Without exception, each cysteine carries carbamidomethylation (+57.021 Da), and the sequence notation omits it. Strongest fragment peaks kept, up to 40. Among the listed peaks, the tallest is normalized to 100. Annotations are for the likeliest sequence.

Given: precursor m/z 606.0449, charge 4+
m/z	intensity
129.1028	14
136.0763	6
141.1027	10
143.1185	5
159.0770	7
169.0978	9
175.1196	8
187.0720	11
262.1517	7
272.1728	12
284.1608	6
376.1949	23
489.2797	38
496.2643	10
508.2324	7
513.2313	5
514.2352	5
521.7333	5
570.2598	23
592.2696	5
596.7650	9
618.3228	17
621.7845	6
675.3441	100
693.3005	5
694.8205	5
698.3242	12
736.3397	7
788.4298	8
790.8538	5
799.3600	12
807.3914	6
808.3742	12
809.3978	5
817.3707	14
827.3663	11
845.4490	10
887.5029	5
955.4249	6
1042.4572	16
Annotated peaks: 175.1196 (y1 +R) | 262.1517 (y2 +S) | 376.1949 (y3 +N) | 489.2797 (y4 +L) | 618.3228 (y5 +E) | 675.3441 (y6 +G) | 788.4298 (y7 +L) | 845.4490 (y8 +G) | 187.0720 (b2 +EG) | 817.3707 (b8) | 694.8205 (b14 2+) | 799.3600 (b8-H2O) | 621.7845 (b12-H2O 2+) | 736.3397 (b15-H2O 2+) | 159.0770 (a2)
Proposed sequence: EGTTKGNEKEDAAGTSGLGELNSR (0.90)
Mods: none
Chemical formula: C96H161N31O42
Calculated monoisotopic mass: 2420.1415 Da
Mass error: +3.7 ppm
Matched intensity: 56%
Backbone bonds with an ion: 11 of 23
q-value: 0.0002
Protein: G patch domain-containing protein 4 (GPATCH4, Q5T3I0)
Position in protein: 257-280
Precursor neutral mass: 2420.150 Da

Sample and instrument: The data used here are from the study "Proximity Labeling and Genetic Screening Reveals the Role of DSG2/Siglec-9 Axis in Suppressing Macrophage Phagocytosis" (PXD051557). The sample originates from Homo sapiens. Recorded for this sample: strain: A375 melanoma cell line; material: cells; extract: streptavidin enrichment of biotinylated proteins. Proteolytic enzyme: trypsin. MS instrument: Q Exactive | fragmentation: HCD.